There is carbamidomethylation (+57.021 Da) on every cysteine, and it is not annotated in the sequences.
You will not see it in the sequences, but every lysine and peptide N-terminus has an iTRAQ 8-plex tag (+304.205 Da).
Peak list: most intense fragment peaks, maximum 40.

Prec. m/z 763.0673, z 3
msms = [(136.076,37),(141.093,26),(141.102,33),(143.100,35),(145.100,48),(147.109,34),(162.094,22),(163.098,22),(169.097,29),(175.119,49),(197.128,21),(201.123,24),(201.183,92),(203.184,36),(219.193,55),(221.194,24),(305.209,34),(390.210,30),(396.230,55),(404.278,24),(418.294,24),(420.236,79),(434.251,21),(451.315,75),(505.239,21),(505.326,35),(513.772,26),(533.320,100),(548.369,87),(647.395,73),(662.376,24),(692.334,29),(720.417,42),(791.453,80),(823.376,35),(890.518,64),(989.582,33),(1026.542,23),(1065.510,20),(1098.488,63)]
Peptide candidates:
* TVTNAVVTVPAYFN[Deamidated]DSQR | very likely
PTMs: deamidation on N14
Elemental formula: C94[13C]7H159N26[15N]O33
Calculated mass: 2286.1799 Da
Bond coverage: 9 of 17
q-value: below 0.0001
From protein: Heat shock cognate 71 kDa protein (HSPA8, P11142)
Position in protein: 138-155
Protein's organism: Homo sapiens
Observed mass: 2286.180 Da
Identified fragments:
175.119,y1
390.210,y3
505.239,y4
1098.488,y9
505.326,b2
720.417,b4
791.453,b5
890.518,b6
989.582,b7
136.076,imm. Y
305.209,cleaved tag

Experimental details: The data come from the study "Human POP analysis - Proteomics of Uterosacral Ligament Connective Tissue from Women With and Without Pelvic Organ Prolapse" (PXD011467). The biological material was derived from Homo sapiens. The sample: material: uterosacral ligament connective tissue. Proteins were proteolysed with trypsin. Mass spectrometer used: Q Exactive.